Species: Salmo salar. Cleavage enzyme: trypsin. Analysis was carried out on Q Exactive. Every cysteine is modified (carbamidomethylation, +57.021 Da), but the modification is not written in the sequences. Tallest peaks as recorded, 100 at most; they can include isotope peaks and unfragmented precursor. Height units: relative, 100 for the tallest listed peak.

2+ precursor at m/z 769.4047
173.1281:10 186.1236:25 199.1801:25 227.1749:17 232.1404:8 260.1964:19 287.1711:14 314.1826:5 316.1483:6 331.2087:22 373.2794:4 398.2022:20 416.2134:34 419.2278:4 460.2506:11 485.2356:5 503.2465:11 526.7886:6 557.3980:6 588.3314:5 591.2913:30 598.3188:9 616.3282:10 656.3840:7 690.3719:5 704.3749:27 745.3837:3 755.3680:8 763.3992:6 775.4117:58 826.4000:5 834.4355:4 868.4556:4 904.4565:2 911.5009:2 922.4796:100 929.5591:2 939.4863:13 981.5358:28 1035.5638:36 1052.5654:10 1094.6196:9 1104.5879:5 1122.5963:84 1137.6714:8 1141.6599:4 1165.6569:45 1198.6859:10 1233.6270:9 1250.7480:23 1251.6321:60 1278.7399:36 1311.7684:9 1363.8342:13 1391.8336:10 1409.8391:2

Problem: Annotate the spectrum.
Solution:
y2	232.1404
y3	331.2087
y4	460.2506
y5	591.2913
y6	704.3749
y7	775.4117
y8	922.4796
y9	1035.5638
y10	1122.5963
y11	1251.6321
y12^2	690.3719
b3	287.1711
b4	416.2134
b5	503.2465
b6	616.3282
b7	763.3992
b8	834.4355
y3-NH3	314.1826
y10-H2O	1104.5879
y11-H2O	1233.6270
b4-H2O	398.2022
b5-H2O	485.2356
b6-H2O	598.3188
b7-H2O	745.3837
a6	588.3314
int(GK)	186.1236
int(SLFA)	419.2278

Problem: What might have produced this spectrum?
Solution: TGKESLFAIMEVGR
Chance of being right: 0.99
Likely also present: LILGPDRTDIALLK (2+, m/z 769.47): b2 227.1749, y2 260.1964, y3 373.2794, y5 557.3980, b9 981.5358, b10 1094.6196, y10 1141.6599, b11 1165.6569, b12 1278.7399, y12 1311.7684